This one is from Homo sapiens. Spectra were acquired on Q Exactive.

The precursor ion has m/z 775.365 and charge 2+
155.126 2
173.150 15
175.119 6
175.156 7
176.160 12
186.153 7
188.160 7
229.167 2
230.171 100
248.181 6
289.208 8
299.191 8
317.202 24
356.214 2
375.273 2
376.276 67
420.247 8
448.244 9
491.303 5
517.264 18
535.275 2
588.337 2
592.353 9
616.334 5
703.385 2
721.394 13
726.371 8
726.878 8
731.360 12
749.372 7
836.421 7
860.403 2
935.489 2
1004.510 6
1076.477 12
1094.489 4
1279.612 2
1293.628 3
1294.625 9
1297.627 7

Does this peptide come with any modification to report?
Yes, it has a TMT 6/10/11-plex tag on the N-terminus, phosphorylation on S3 and a TMT 6/10/11-plex tag on K9.

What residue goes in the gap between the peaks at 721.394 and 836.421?
Peak-to-peak difference 115.027; matches aspartate (D), residue mass 115.027.

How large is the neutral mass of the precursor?
A neutral mass of 1548.715 Da follows from (m/z − 1.00728) × 2.

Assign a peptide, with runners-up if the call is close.
(+229.16)-SMS(+79.97)VDETDK(+229.16)
Confidence: 99%

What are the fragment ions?
230.171 tag ion, 289.208 a1, 317.202 b1, 376.276 y1, 420.247 a2, 448.244 b2, 491.303 y2, 517.264 b3-H3PO4, 592.353 y3, 616.334 b4-H3PO4, 703.385 y4-H2O, 721.394 y4, 726.371 parent-H3PO4²⁺, 726.878 parent-H3PO4²⁺ iso1, 731.360 b5-H3PO4, 836.421 y5, 860.403 b6-H3PO4, 935.489 y6, 1004.510 y7-H3PO4, 1076.477 b8-H3PO4

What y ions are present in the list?
y1, y2, y3, y4, y5 and y6.